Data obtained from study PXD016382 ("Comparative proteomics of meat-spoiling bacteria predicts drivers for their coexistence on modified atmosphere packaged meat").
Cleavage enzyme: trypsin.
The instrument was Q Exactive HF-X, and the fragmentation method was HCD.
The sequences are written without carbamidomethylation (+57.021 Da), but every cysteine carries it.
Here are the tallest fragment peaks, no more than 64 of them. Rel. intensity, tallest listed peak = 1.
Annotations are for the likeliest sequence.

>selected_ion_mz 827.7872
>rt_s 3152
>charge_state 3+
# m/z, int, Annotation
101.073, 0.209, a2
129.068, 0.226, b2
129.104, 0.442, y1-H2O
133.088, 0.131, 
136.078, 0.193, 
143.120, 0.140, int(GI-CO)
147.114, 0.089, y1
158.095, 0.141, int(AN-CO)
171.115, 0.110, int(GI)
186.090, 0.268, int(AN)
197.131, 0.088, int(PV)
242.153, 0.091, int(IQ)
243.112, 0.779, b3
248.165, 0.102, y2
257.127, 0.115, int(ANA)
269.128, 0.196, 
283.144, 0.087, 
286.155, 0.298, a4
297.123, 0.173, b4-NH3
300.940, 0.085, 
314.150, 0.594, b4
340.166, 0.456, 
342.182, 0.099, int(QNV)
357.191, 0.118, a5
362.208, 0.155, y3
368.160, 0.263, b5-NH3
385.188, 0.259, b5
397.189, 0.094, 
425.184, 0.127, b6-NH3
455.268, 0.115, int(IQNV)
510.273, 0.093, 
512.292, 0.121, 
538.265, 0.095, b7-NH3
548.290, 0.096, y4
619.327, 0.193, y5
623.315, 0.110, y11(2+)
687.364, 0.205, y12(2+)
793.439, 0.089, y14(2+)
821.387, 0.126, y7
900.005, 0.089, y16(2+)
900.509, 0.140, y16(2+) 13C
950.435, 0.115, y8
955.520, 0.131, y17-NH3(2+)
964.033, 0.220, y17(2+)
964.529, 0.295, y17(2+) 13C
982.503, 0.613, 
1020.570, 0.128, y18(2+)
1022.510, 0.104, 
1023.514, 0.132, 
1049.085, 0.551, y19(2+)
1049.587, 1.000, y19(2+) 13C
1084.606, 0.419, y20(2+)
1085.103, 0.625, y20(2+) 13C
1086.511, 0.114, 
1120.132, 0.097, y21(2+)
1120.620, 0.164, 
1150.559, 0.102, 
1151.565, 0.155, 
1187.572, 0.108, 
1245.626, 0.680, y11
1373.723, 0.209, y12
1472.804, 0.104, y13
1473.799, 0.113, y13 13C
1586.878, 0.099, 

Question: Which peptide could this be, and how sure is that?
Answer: GANAAGIQNVLVKPVVESDAWNTK
Estimated confidence: 99%
Other possibilities: n/a